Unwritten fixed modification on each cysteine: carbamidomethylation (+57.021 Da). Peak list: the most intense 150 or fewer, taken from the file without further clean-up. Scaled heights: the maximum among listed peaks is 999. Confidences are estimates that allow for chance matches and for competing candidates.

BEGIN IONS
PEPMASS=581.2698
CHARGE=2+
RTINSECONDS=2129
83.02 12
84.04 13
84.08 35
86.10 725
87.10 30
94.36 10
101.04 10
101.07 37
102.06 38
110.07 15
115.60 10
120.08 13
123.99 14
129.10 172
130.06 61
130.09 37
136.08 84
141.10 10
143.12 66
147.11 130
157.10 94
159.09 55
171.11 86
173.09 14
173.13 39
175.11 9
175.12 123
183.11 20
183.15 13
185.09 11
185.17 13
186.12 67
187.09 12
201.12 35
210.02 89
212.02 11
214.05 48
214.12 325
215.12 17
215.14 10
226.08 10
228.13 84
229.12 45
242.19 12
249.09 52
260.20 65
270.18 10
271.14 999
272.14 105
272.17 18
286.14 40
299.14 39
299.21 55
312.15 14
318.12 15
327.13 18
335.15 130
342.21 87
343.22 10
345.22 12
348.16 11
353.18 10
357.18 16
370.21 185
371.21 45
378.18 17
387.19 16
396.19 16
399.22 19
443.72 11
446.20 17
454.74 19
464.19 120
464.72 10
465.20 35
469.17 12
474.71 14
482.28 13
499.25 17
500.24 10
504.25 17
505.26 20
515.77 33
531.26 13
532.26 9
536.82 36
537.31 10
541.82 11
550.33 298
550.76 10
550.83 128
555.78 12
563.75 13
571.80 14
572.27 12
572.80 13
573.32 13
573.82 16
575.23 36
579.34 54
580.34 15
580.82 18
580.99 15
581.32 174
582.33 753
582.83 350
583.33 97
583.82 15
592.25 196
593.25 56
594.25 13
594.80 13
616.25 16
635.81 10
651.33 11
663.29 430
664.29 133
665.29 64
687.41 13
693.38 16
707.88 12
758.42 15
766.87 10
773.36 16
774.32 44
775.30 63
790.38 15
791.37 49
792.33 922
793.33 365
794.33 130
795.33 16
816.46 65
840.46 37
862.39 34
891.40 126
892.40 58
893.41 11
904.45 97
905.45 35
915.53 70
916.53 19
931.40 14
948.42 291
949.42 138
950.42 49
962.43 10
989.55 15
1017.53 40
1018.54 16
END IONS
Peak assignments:
mz,ion
175.12,y1 +R
335.15,y2 +C
464.19,y3 +E
592.25,y4 +Q
663.29,y5 +A
792.33,y6 +E
891.40,y7 +V
446.20,y7^2
948.42,y8 +G
474.71,y8^2
531.26,y9^2 +L
101.04,b1 +[Carbamyl]-G
214.12,b2 +L
271.14,b3 +G
370.21,b4 +V
499.25,b5 +E
318.12,y2-NH3
774.32,y6-H2O
775.30,y6-NH3
931.40,y8-NH3
186.12,a2
342.21,a4
129.10,int. GV-CO
143.12,int. LG-CO
157.10,int. GV
171.11,int. LG
201.12,int. VE-CO
229.12,int. VE
270.18,int. LGV
286.14,int. GVE
357.18,int. GVEA
399.22,int. LGVE
84.04,imm. E-H2O
86.10,imm. L/I
101.07,imm. Q
102.06,imm. E
87.10,imm. L/I M+1
215.12,b2 M+1
272.14,b3 M+1
343.22,a4 M+1
371.21,b4 M+1
465.20,y3 M+1
593.25,y4 M+1
594.25,y4 M+2
664.29,y5 M+1
665.29,y5 M+2
793.33,y6 M+1
794.33,y6 M+2
795.33,y6 M+3
892.40,y7 M+1
893.41,y7 M+2
949.42,y8 M+1
950.42,y8 M+2
Possible peptides: {"[Carbamyl]-GLGVEAQECR": 0.90}
Modified residues: carbamylation on the N-terminus; Elemental formula: C45H76N16O18S; Calculated mass: 1160.5244 Da; Mass error: +0.5 ppm; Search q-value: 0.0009; Order taken from the database: none

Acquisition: Sample origin: Synechocystis sp. PCC 6803 substr. GT-S. Conditions of this sample: treatment: BS3 chemical cross-linking. The proteins had been digested by trypsin. Instrument: Q Exactive HF.